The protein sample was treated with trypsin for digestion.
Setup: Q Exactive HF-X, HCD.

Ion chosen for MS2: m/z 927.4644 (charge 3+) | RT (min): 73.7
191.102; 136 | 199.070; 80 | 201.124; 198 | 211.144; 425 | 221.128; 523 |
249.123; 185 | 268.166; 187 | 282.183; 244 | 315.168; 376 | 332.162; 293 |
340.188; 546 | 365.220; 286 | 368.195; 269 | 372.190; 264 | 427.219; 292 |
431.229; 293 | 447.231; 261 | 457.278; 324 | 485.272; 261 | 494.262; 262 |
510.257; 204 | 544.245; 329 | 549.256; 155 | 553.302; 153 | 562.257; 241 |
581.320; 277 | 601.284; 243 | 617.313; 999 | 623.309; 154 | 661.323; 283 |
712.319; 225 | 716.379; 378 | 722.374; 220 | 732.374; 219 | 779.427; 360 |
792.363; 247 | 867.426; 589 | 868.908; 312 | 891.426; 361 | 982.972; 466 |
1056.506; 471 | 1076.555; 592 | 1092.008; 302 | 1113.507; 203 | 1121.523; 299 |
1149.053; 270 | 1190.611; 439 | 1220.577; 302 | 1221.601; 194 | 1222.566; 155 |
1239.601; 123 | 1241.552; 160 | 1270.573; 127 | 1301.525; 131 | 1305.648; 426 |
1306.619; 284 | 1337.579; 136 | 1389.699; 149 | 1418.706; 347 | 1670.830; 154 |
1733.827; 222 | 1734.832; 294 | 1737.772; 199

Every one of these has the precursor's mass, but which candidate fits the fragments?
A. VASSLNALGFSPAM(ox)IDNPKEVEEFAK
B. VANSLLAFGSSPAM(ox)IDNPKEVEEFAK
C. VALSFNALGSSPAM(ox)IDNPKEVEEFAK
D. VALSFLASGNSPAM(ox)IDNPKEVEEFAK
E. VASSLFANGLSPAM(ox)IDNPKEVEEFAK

Candidate B.

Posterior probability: 0.99
Assignments:
1076.555 → y9
867.426 → y15 2+
1056.506 → y19 2+
982.972 → y18 2+
1190.611 → y10
1305.648 → y11
315.168 → int NSL
1418.706 → y12
544.245 → int PAM(ox)ID
457.278 → a5
1092.008 → y20 2+
1734.832 → y15 13C
332.162 → int AM(ox)I
365.220 → y3
372.190 → b4
494.262 → y4
485.272 → b5
1733.827 → y15
722.374 → y6
201.124 → y2-NH3
623.309 → y5
1239.601 → y23-H2O 2+